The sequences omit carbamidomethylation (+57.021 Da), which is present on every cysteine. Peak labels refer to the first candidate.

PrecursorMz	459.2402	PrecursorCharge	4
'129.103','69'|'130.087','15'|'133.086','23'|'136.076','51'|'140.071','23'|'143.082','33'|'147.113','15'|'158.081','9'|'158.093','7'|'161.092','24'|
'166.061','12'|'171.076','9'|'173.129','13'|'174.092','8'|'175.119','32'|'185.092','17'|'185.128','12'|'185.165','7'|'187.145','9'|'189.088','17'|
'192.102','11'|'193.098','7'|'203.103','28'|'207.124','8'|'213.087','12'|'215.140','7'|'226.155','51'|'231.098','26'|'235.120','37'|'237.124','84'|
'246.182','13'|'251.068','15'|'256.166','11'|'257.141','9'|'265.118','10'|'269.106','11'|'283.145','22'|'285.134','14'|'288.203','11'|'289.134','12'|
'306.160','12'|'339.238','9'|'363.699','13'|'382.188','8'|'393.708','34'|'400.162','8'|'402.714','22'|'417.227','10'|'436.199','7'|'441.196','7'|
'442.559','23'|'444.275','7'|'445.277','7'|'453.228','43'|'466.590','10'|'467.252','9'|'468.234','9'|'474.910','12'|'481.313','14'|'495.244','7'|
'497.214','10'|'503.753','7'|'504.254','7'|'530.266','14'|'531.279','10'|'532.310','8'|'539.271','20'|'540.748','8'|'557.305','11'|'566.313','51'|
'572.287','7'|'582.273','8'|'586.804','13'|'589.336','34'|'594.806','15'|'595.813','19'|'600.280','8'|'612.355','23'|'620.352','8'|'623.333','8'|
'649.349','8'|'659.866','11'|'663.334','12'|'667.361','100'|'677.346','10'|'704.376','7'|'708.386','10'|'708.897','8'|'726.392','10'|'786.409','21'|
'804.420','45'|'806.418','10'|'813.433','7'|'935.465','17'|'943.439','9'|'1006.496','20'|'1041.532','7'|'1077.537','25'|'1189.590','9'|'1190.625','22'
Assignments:
y1-NH3 158.093
a2 161.092
b2-H2O 171.076
y1 175.119
b2 189.088
internal LAA 256.166
y2-NH3 289.134
y2 306.160
internal PKL 339.238
y6-H2O 2+ 393.708
y6 2+ 402.714
y3-NH3 436.199
y3 453.228
y7 2+ 468.234
internal PKLAA 481.313
y8-NH3 2+ 495.244
y8 2+ 503.753
y8 2+ isotope 504.254
y9-H2O 2+ 530.266
y9 2+ 539.271
y4 566.313
y10-H2O 2+ 586.804
y10 2+ 595.813
internal PKLAAM 612.355
y5-H2O 649.349
y11 2+ 659.866
y5 667.361
y12 2+ 708.386
y6-H2O 786.409
y6 804.420
y7 935.465
y8 1006.496
y9 1077.537
y10 1190.625
Interpretation: STETPKLAAMHTLFMR
Confidence: 99%
Bond coverage: 13 of 15 | Taxon: Homo sapiens | Neutral mass: 1832.932 Da | Order not shown by the fragments: S1-T2, E3-T4

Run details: Material from Homo sapiens was analysed. Conditions of this sample: material: colon mucosa biopsy (sigmoid); clinical group: ulcerative colitis (non-inflamed tissue); method: nanoLC C18, Q Exactive Plus, positive DDA, label-free. Proteins were cut into peptides with trypsin. The technique used to fragment the peptides was HCD.